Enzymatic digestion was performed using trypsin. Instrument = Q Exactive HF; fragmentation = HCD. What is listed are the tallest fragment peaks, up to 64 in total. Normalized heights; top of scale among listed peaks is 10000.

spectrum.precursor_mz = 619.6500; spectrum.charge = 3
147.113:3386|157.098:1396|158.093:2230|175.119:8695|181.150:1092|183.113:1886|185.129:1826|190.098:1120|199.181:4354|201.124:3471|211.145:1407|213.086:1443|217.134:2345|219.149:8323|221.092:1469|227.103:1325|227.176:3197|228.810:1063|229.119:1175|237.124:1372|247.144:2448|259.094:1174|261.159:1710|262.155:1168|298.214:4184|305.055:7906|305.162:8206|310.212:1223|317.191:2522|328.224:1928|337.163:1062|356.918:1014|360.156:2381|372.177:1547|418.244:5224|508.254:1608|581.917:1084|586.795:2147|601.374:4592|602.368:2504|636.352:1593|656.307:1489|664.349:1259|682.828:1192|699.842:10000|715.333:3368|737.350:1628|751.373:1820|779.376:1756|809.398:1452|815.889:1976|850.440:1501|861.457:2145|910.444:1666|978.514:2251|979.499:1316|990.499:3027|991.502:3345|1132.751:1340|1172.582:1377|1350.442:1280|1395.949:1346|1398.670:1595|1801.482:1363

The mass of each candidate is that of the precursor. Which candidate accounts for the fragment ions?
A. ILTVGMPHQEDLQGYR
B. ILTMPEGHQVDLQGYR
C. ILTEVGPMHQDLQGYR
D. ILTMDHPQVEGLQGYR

B = ILTMPEGHQVDLQGYR. b and y ions that find a matching peak: 6 for A, 11 for B, 7 for C and 7 for D.

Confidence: very high, 99%
Interpreted peaks: 175.119: y_1 | 636.352: y_5 | 751.373: y_6 | 850.440: y_7 | 1172.582: y_10 | 586.795: y_10++ | 1398.670: y_12 | 699.842: y_12++ | 815.889: y_14++ | 227.176: b_2 | 328.224: b_3 | 158.093: y_1-NH3 | 310.212: b_3-H2O | 199.181: a_2